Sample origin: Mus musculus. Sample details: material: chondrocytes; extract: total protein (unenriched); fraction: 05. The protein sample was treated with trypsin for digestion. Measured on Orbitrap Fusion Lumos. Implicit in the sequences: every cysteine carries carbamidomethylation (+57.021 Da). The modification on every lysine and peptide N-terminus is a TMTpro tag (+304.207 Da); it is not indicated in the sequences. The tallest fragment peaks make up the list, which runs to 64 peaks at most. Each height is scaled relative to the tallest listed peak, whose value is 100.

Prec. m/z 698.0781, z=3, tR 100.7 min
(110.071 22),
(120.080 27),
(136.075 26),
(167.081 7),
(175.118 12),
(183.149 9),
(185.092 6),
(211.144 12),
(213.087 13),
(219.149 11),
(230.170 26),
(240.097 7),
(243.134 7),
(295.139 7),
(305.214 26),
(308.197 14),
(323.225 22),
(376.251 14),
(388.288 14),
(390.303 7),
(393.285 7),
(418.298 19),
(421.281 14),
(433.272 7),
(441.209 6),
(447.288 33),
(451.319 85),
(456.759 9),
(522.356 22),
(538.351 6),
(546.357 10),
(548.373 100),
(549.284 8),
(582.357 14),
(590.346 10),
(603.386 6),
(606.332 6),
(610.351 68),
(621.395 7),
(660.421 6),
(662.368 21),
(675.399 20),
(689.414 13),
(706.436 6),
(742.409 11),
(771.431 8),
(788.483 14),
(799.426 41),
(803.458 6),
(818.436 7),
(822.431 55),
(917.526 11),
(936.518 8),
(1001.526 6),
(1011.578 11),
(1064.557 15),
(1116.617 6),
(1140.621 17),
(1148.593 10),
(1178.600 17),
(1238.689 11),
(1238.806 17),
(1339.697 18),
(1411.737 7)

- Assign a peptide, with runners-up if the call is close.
  #1 QIELEQAVQNIAK, almost certain, 99%

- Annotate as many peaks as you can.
  305.214 -> cleaved tag | 433.272 -> b1 | 451.319 -> y1 | 522.356 -> y2 | 546.357 -> b2 | 675.399 -> b3 | 788.483 -> b4 | 917.526 -> b5 | 1116.617 -> b7

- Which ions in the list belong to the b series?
  b1, b2, b3, b4, b5 and b7.

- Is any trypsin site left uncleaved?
  There are none.

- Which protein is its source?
  Msx2-interacting protein (Spen, Q62504), residues 2176 to 2188.